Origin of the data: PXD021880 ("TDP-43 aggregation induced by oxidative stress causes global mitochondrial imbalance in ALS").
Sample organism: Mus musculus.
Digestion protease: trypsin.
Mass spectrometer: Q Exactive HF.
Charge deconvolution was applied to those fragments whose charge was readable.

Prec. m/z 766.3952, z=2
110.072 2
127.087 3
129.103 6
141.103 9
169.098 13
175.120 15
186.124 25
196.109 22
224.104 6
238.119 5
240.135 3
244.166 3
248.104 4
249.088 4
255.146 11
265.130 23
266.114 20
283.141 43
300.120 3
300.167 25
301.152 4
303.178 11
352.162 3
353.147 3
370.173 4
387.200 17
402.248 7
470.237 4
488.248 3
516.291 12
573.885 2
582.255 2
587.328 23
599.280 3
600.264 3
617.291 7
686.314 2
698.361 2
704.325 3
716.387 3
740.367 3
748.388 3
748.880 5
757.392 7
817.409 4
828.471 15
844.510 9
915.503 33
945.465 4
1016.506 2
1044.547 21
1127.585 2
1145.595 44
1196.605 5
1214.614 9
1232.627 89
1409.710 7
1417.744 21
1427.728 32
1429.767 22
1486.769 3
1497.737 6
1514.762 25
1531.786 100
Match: NK(cam)STESLQANVQR [0.70] / (cam)-NKSTESLQANVQR [0.20]
Protein match: Large ribosomal subunit protein eL13 (Rpl13, P47963)
Peak identities (best match): 175.120 y1, 283.141 b2-NH3, 300.167 b2, 303.178 y2, 370.173 b3-NH3, 387.200 b3, 402.248 y3, 470.237 b4-H2O, 488.248 b4, 516.291 y4, 587.328 y5, 599.280 b5-H2O, 600.264 b5-NH3, 617.291 b5, 686.314 b6-H2O, 698.361 y6-NH3, 704.325 b6, 757.392 prec-H2O++, 817.409 b7, 828.471 y7, 915.503 y8, 945.465 b8, 1016.506 b9, 1044.547 y9, 1127.585 y10-H2O, 1145.595 y10, 1214.614 y11-H2O, 1232.627 y11, 1417.744 y12, 1531.786 prec